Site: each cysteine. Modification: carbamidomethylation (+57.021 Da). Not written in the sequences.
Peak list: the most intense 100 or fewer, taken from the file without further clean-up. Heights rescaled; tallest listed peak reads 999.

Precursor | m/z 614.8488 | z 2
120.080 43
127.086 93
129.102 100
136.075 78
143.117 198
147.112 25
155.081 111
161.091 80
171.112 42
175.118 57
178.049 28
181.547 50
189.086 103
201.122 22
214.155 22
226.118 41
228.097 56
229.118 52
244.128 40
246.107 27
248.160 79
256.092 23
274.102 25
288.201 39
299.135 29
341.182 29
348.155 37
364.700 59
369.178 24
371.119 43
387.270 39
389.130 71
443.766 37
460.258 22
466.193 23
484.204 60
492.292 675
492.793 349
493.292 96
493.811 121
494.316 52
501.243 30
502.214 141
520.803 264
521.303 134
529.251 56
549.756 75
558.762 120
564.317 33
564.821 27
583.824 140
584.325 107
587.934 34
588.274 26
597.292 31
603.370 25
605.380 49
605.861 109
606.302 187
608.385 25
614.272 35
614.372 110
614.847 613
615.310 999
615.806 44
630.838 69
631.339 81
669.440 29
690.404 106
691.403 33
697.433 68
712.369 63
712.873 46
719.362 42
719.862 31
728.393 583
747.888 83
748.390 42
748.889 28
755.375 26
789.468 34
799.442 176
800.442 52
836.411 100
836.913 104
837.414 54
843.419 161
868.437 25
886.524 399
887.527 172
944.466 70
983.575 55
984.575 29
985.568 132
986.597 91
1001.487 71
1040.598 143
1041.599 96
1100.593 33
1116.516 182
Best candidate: KDPSAIDTLLR, probability 90%
PTMs: none | Precursor mass error: +0.6 ppm | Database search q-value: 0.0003 | Protein match: Interferon-induced protein with tetratricopeptide repeats 2 (Ifit2, Q64112) | Residues: 239-249 | Species: Mus musculus | Precursor neutral mass: 1227.683 Da | Residues whose order the peaks leave open: S4-L9
Annotation:
y(1) +R 175.12
y(2) +L 288.20
y(9) 985.57
y(10) +D 1100.59
b(2) +KD 244.13
b(3) +P 341.18
b(2)-18 226.12
precursor^2 614.85

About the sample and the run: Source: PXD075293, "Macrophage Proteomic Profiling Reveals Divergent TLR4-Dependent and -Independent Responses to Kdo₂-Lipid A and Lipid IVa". The biological material was derived from Mus musculus. Recorded for this sample: strain: immortalized bone-marrow-derived macrophages (iBMDM); material: cells; genotype: wild type; treatment: Pam3CSK4 priming then transfected Kdo2-lipid A (double stimulation); time: 6 h priming then 24 h transfection. The protease used was trypsin. Instrument: LTQ Orbitrap Elite; fragmentation: HCD.